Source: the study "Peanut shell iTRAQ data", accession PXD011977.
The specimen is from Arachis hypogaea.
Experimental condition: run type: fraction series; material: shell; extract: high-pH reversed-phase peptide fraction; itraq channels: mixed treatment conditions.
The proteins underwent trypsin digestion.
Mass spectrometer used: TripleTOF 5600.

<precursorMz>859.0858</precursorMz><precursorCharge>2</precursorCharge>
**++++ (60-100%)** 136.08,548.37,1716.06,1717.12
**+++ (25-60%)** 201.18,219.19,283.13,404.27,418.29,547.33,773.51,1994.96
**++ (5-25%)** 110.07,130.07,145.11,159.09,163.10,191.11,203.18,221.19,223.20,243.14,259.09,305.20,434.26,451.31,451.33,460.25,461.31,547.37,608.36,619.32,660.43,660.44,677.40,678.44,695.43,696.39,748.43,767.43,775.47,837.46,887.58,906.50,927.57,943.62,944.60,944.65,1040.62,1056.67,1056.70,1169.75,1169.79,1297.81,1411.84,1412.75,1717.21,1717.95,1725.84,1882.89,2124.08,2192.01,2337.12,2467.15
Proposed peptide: (+304.21)-ELLLGILIPK(+304.21) (near certain, 99%)
Mass error: +11.4 ppm; Matched intensity: 19%; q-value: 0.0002; Observed mass: 1716.157 Da; Order not shown by the fragments: G5-I6
Marked peaks: {"451.31": "y1", "548.37": "y2", "944.65": "y6", "434.26": "b1", "547.33": "b2", "660.43": "b3", "773.51": "b4", "943.62": "b6", "1056.70": "b7", "1169.79": "b8"}